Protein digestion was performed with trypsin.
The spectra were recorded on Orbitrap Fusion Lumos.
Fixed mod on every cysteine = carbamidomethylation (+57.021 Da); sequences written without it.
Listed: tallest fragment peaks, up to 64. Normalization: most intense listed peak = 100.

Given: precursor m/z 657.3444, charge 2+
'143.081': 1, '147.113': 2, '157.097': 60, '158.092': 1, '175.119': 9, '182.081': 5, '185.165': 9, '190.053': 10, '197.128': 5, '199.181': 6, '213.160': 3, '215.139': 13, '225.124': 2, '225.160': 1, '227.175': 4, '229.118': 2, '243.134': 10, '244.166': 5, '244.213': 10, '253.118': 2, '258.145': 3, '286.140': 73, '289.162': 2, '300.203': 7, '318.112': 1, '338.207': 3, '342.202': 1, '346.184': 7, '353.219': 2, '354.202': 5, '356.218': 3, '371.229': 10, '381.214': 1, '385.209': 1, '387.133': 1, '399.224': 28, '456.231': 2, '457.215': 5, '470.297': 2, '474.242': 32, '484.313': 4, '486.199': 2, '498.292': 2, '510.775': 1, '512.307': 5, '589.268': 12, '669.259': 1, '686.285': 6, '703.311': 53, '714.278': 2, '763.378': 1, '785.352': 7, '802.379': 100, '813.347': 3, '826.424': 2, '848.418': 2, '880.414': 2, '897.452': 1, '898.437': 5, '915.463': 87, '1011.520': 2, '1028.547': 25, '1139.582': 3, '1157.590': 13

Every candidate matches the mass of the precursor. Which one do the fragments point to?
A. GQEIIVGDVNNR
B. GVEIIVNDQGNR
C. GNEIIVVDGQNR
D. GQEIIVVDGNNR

It is B, GVEIIVNDQGNR. Totals of matched b and y ions: 3 for A, 14 for B, 6 for C and 3 for D.

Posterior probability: 99%
Assignments: 175.12 y1; 289.16 y2; 346.18 y3; 474.24 y4; 589.27 y5; 703.31 y6; 802.38 y7; 915.46 y8; 1028.55 y9; 1157.59 y10; 157.10 b2; 286.14 b3; 399.22 b4; 512.31 b5; 158.09 y1-NH3; 456.23 y4-H2O; 457.22 y4-NH3; 686.29 y6-NH3; 785.35 y7-NH3; 897.45 y8-H2O; 898.44 y8-NH3; 1011.52 y9-NH3; 381.21 b4-H2O; 258.15 a3; 371.23 a4; 484.31 a5; 185.17 internal IV-CO; 199.18 internal II-CO; 213.16 internal IV; 215.14 internal EI-CO; 225.12 internal EI-H2O; 227.18 internal II; 229.12 internal VE; 243.13 internal EI; 338.21 internal EII-H2O; 342.20 internal VEI; 356.22 internal EII